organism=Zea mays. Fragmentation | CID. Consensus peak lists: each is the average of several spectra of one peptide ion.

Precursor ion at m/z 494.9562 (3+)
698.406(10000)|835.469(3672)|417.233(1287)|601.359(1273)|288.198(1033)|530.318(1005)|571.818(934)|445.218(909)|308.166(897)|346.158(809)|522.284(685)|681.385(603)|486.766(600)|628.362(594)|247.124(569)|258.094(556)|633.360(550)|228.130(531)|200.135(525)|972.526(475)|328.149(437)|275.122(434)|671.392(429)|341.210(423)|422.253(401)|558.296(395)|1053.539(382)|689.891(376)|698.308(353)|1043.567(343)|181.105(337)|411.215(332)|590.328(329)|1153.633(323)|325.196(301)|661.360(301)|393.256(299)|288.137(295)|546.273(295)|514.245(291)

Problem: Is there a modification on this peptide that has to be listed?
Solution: No modification to report.

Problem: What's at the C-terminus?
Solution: It is arginine (R).

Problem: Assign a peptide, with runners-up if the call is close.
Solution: NLIVAHHPAIEIR
Certainty: 99%

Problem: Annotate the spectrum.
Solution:
698.406 y6
835.469 y7
417.233 y3
601.359 y5
288.198 y2
530.318 y4
571.818 y10++
445.218 internal VAHH
308.166 internal VAH
346.158 internal AHH
522.284 y9++
681.385 y6-NH3
486.766 y8++
628.362 y11++
247.124 internal HH-CO
228.130 b2
200.135 a2
972.526 y8
275.122 internal HH
341.210 b3
1043.567 y9
411.215 internal PAIE

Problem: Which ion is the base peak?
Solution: The signal at m/z 698.406 is annotated y6: the last 6 residues (PAIEIR), charge 1+.

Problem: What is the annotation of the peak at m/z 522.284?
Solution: m/z: 522.284 | Ion: y9++ | Description: the last 9 residues (AHHPAIEIR), charge 2+